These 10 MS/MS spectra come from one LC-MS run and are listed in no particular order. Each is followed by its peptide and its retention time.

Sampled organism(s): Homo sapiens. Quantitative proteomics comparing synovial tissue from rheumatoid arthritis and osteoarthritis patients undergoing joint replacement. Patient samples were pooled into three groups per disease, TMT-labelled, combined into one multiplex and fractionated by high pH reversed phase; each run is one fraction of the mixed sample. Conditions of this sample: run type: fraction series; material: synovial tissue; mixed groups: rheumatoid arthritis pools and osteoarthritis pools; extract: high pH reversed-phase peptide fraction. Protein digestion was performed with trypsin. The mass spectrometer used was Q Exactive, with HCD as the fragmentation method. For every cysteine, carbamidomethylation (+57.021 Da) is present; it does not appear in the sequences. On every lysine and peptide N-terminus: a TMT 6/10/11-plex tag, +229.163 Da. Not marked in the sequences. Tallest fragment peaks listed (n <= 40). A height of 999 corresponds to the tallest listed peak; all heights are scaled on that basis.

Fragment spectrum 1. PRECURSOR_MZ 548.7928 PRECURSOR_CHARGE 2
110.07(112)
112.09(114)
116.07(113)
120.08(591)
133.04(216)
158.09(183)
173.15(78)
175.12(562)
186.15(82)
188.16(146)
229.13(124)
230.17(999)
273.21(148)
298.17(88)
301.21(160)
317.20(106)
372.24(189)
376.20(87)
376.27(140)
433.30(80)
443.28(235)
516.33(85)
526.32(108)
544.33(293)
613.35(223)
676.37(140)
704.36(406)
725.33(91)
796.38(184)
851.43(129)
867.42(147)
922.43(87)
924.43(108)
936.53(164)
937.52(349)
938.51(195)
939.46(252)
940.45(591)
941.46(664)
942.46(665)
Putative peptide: AAATCFAR [very strong, 99%]
Fragment ions:
112.09,imm. R-17
120.08,imm. F
133.04,imm. C(cam)
158.09,y1-17
175.12,y1
229.13,y2-17
230.17,intact tag
273.21,a1
301.21,b1
372.24,b2
376.20,y3-17
443.28,b3
516.33,a4
526.32,b4-18
544.33,b4
676.37,a5
704.36,b5
725.33,y6
796.38,y7
851.43,b6
tR = 19.1 min

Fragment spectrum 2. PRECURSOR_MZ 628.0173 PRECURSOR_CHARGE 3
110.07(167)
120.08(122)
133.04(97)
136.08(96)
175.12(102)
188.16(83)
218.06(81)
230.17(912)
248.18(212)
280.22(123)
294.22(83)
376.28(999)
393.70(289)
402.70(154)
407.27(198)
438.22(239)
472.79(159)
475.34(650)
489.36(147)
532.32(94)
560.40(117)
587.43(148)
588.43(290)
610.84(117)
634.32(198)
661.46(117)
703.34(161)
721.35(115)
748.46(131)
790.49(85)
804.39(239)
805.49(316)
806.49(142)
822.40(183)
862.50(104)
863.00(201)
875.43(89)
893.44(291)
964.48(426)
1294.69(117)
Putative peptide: STSESTAALGCLVK [very strong, 99%]
Fragment ions:
133.04,imm. C(cam)
218.06,int. GC
230.17,intact tag
376.28,y1
475.34,y2
588.43,y3
634.32,b4
703.34,b5-18
721.35,b5
748.46,y4
804.39,b6-18
822.40,b6
875.43,b7-18
893.44,b7
964.48,b8
tR = 34.2 min

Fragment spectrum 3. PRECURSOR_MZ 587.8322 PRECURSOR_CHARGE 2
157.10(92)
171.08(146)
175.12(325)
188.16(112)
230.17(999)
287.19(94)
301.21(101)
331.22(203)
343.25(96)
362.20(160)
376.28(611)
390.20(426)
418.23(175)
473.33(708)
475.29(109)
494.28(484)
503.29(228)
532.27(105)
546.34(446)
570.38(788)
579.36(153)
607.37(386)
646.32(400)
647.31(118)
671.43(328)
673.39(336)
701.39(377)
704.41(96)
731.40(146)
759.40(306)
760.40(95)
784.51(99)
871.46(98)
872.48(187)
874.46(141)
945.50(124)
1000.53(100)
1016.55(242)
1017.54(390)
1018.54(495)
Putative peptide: AACNLLQR [very strong, 99%]
Fragment ions:
175.12,y1
230.17,intact tag
301.21,b1
532.27,b3
646.32,b4
731.40,a5
759.40,b5
872.48,b6
874.46,y7
1000.53,b7
tR = 24.9 min

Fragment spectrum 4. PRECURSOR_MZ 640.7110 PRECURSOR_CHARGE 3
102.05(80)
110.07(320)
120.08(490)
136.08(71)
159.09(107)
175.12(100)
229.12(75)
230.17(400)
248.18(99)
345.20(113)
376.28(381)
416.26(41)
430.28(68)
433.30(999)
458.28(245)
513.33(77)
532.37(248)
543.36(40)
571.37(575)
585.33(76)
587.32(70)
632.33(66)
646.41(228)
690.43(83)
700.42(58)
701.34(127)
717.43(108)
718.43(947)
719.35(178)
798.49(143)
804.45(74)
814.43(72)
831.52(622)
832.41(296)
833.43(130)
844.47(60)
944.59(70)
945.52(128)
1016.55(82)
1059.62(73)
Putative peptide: DIIFLLDGSANVGK [very strong, 99%]
Fragment ions:
120.08,imm. F
229.12,int. LD
230.17,intact tag
345.20,b1
376.28,y1
430.28,a2
433.30,y2
458.28,b2
532.37,y3
571.37,b3
646.41,y4
718.43,b4
831.52,b5
844.47,y7-17
tR = 56.6 min

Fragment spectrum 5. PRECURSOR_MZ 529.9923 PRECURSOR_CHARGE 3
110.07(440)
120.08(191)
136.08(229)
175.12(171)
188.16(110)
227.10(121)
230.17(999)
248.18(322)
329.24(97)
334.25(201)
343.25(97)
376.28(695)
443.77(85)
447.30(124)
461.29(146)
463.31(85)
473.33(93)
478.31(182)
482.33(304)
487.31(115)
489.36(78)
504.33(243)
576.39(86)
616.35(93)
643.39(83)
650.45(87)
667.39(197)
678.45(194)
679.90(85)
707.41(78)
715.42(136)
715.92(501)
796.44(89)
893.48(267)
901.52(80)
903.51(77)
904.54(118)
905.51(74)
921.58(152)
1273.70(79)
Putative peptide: IRPVPEYQK [very strong, 99%]
Fragment ions:
136.08,imm. Y
230.17,intact tag
343.25,b1
376.28,y1
461.29,b6^2+
482.33,b2-17
487.31,y2-17
504.33,y2
667.39,y3
678.45,b4-17
796.44,y4
893.48,y5
904.54,b6-17
921.58,b6
tR = 26.0 min

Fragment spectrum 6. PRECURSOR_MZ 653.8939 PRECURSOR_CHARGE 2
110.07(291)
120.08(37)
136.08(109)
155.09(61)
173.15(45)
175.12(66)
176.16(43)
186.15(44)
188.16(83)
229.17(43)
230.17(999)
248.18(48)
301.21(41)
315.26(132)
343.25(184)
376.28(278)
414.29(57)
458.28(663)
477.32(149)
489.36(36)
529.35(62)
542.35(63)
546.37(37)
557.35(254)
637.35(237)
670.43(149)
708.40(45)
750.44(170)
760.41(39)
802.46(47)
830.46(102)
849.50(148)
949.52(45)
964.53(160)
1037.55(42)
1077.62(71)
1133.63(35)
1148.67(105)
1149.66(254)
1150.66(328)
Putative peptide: LDVLCTK [very strong, 99%]
Fragment ions:
230.17,intact tag
315.26,a1
343.25,b1
376.28,y1
458.28,b2
477.32,y2
529.35,a3
557.35,b3
637.35,y3
670.43,b4
750.44,y4
802.46,a5
830.46,b5
849.50,y5
964.53,y6
tR = 35.1 min

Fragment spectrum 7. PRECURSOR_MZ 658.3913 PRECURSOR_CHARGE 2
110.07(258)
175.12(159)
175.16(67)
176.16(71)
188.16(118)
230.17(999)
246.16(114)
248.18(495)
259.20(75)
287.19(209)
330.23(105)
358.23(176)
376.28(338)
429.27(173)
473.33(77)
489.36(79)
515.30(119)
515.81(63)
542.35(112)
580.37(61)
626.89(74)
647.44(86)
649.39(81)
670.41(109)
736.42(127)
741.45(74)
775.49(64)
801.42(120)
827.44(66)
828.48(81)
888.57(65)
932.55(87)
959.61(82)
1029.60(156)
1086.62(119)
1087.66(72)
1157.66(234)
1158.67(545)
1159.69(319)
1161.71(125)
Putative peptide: GPPVSCIK [strong, 90%]
Fragment ions:
230.17,intact tag
259.20,a1
287.19,b1
376.28,y1
489.36,y2
515.30,y7^2+
580.37,b4
649.39,y3
736.42,y4
827.44,b6
932.55,y6
1029.60,y7
Likely co-fragmented peptide: QAIQASIK [z=2] - b2 429.27, b3 542.35, y4 647.44, b4 670.41, b5 741.45, y5 775.49, b6 828.48, y6 888.57, y7 959.61
tR = 26.0 min

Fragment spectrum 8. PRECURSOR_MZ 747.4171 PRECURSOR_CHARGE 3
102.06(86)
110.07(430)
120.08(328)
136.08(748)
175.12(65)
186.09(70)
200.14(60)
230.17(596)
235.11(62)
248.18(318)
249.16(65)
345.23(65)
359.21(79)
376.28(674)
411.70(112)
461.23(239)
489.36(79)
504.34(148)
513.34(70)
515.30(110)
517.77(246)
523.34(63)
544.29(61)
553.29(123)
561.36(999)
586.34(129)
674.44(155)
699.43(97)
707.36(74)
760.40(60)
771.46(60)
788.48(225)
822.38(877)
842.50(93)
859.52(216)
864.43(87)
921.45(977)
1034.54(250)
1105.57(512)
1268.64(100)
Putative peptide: EQGYDVIAYLANIGQK [very strong, 99%]
Fragment ions:
102.06,imm. E
136.08,imm. Y
186.09,int. QG
230.17,intact tag
235.11,int. AY
359.21,b1
376.28,y1
504.34,y2
544.29,b3
561.36,y3
674.44,y4
707.36,b4
771.46,y5-17
788.48,y5
822.38,b5
842.50,y6-17
859.52,y6
921.45,b6
1034.54,b7
1105.57,b8
1268.64,b9
tR = 55.2 min

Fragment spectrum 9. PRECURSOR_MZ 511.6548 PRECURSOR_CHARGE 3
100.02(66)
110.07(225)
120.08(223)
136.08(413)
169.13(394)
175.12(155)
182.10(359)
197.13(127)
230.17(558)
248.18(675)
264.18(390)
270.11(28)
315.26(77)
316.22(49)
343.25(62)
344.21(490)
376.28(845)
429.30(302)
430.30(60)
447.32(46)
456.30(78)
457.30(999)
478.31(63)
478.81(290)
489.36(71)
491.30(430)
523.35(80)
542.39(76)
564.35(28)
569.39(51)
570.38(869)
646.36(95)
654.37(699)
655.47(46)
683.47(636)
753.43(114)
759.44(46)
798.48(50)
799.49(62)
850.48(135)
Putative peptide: NIILPVYDK [very strong, 99%]
Fragment ions:
136.08,imm. Y
169.13,int. PV-28
197.13,int. PV
230.17,intact tag
316.22,a1
344.21,b1
376.28,y1
429.30,a2
457.30,b2
491.30,y2
542.39,a3
570.38,b3
654.37,y3
655.47,a4
683.47,b4
753.43,y4
850.48,y5
tR = 41.3 min

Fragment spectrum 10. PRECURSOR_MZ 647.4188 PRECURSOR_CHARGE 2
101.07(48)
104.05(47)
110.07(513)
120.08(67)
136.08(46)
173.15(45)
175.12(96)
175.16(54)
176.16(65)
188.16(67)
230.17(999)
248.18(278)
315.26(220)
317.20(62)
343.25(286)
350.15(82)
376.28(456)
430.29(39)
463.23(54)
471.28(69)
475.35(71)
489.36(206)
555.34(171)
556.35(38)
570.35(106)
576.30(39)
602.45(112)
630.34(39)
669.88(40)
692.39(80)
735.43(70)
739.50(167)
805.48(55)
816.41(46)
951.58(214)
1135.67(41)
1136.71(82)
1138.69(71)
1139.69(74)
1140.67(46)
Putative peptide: LPDHLIK [strong, 95%]
Fragment ions:
110.07,imm. H
230.17,intact tag
315.26,a1
343.25,b1
350.15,int. PDH
376.28,y1
489.36,y2
555.34,b3
602.45,y3
692.39,b4
739.50,y4
805.48,b5
951.58,y6
tR = 31.4 min